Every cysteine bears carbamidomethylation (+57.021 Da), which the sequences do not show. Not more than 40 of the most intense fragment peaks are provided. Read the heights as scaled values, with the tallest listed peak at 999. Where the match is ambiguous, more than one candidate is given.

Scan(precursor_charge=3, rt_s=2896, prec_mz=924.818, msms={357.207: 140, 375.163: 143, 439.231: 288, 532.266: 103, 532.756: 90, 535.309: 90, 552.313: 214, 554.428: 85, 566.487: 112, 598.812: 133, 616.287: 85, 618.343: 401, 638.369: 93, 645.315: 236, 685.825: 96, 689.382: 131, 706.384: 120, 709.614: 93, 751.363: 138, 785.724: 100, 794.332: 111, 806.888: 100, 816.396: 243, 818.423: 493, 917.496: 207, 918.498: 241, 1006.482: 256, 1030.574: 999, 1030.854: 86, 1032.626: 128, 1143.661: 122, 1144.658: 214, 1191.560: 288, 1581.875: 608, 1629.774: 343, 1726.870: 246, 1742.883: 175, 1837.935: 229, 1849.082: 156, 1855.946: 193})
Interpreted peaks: 618.343 = y(6), 689.382 = y(7) +A, 818.423 = y(8) +E, 917.496 = y(9) +V, 1030.574 = y(10) +L, 1143.661 = y(11) +I, 1581.875 = y(15), 706.384 = b(6), 1006.482 = b(9) +DAN, 1191.560 = b(11) +GQ, 1629.774 = b(15), 1742.883 = b(16) +I, 1855.946 = b(17) +L, 1837.935 = b(17)-H2O, 439.231 = internal-QPVN, 552.313 = internal-PVNQI, 918.498 = y(9) M+1
ID: LVTYQTDANGQPVNQILVEAATDIAK (prob. 90%)
Chemical formula: C121H198N32O42; Theoretical neutral mass: 2771.4341 Da; Matched intensity: 64%; Bonds covered: 9 of 25; Source protein: Succinate--CoA ligase [ADP-forming] subunit beta (sucC, P0A838); Location: 81-106; Protein's organism: Escherichia coli; Residues the ladder does not order: L1-T6, D7-N9, G10-Q11, P12-Q15, A21-K26

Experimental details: Species in the dataset: Saccharomyces cerevisiae and Escherichia coli str. K-12 substr. W3110. The sample: extract: newly synthesised protein eluate (amino acid-blocked streptavidin beads). Proteolytic enzyme: trypsin. What were the spectra measured on? Bruker Daltonics timsTOF series.